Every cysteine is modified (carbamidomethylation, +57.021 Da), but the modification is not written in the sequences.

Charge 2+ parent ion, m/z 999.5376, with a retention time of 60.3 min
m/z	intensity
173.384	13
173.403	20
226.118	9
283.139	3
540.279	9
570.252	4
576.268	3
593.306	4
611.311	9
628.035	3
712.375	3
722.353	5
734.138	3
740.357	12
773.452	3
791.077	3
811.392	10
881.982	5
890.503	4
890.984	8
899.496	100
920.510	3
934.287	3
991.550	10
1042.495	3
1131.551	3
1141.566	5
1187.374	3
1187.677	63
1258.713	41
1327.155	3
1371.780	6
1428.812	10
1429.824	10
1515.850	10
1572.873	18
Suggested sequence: AEPQGSGIAPVAFELATLAR
Chance of being right: 0.99
Mods: none | Molecular formula: C89H144N24O28 | Monoisotopic mass: 1997.0582 Da | Cleavages seen: 9 of 19 | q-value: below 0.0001 | From protein: Electron transfer flavoprotein subunit alpha (etfA, A0A0D8FSW0) | Position in protein: 9-28 | Precursor neutral mass: 1997.061 Da | Termini: one end was not made by the enzyme | Order taken from the database: A1-E2, P3-Q4, G7-I8, P10-V11, E14-R20
Assigned peaks: 899.496 y18²⁺; 1187.677 y11; 1258.713 y12; 1572.873 y16; 740.357 b8; 1429.824 y14+i; 811.392 b9; 1428.812 y14; 991.550 y9; 1515.850 y15; 540.279 internal-PQGSGI; 226.118 internal-PQ; 890.984 y18-NH3²⁺; 570.252 b6; 773.452 y7; 920.510 y8; 283.139 internal-PQG

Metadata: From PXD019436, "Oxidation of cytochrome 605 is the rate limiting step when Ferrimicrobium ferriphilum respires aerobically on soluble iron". Source organism: Ferrimicrobium acidiphilum DSM 19497. Sample conditions: run type: fraction series; strain: DSM 19497; material: cells; fraction: basic reverse phase fraction 12. Digestion enzyme: trypsin. Instrument used: Orbitrap Fusion. Fragmentation used: HCD.